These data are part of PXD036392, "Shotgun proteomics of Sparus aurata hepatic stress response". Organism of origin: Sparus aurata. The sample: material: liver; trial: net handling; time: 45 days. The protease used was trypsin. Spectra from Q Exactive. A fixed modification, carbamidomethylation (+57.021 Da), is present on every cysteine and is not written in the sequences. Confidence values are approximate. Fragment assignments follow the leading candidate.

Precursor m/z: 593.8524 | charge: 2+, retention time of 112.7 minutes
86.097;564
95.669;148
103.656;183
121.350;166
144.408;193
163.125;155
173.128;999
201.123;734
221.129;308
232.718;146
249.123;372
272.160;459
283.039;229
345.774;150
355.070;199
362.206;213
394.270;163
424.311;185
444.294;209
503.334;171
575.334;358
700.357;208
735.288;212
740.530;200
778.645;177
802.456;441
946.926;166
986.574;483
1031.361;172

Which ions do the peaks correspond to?
m/z 444.29: y4
m/z 575.33: y5
m/z 802.46: y7
m/z 986.57: y9
m/z 201.12: b2
m/z 272.16: b3
m/z 173.13: a2
m/z 86.10: immonium L/I

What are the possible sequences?
* TVAINLMGVIR, probability 99%

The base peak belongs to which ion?
The peak at m/z 173.128 belongs to a2, i.e. the first 2 residues (TV), charge 1+, minus CO.